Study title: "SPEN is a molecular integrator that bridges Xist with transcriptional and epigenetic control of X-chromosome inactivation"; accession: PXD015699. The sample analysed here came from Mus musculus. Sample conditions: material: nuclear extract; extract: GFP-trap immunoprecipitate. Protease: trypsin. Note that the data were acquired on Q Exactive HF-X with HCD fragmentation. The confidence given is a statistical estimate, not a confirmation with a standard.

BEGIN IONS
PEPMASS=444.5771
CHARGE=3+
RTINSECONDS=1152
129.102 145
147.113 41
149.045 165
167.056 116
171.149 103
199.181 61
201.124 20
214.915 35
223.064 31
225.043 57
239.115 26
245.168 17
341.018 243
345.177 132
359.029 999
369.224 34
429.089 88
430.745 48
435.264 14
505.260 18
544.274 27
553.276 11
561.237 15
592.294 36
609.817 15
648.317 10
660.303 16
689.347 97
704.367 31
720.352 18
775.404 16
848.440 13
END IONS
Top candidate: LLEQKTQESQK
Certainty: highly likely
Monoisotopic mass: 1330.7092 Da | Intensity explained: 17% | Backbone bonds with an ion: 5 of 10 | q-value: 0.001
Explained peaks:
* 129.102 = y1-H2O+
* 147.113 = y1+
* 199.181 = a2+
* 345.177 = y3-NH3+
* 544.274 = y9-H2O++
* 553.276 = y9++
* 609.817 = y10++
* 720.352 = y6+
* 848.440 = y7+